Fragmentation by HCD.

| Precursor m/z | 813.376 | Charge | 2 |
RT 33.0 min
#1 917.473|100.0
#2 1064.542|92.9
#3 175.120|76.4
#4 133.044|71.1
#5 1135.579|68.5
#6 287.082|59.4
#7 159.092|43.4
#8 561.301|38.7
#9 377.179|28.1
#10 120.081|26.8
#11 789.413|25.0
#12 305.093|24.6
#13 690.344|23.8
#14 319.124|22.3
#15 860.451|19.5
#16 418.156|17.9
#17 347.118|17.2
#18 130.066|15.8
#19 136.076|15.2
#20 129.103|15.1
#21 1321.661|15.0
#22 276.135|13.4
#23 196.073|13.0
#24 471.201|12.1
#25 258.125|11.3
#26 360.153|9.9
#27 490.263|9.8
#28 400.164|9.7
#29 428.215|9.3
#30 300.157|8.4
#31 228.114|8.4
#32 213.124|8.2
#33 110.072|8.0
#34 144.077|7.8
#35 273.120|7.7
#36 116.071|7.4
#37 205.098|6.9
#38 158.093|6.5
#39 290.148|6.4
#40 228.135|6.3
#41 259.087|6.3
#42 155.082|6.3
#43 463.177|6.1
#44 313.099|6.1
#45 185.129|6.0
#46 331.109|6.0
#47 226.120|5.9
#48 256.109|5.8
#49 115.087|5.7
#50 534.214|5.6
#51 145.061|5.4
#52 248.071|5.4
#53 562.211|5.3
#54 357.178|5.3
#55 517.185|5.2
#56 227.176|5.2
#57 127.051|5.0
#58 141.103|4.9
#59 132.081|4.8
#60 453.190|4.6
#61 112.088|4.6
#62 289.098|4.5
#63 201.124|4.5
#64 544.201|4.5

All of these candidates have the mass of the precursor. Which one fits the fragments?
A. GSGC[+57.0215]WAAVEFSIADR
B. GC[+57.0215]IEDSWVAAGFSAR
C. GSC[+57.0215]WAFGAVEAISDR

C, which is GSC[+57.0215]WAFGAVEAISDR.

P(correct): 99%
Annotated peaks: 112.088 Imm-R-NH3, 120.081 Imm-F, 127.051 b2-H2O, 133.044 Imm-C(cam), 145.061 b2, 158.093 y1-NH3, 159.092 Imm-W, 175.120 y1, 185.129 AI internal, 201.124 IS internal, 205.098 FG internal, 228.135 GAV internal, 248.071 SC[+57.0215] internal, 258.125 WA internal, 273.120 y2-NH3, 276.135 AFG internal, 287.082 b3-H2O, 290.148 y2, 300.157 AVE internal, 305.093 b3, 319.124 C[+57.0215]W-CO internal, 347.118 C[+57.0215]W internal, 357.178 GAVE internal, 360.153 y3-NH3, 377.179 y3, 418.156 C[+57.0215]WA internal, 490.263 y4, 534.214 a5, 544.201 b5-H2O, 561.301 y5, 562.211 b5, 690.344 y6, 789.413 y7, 860.451 y8, 917.473 y9, 1064.542 y10, 1135.579 y11, 1321.661 y12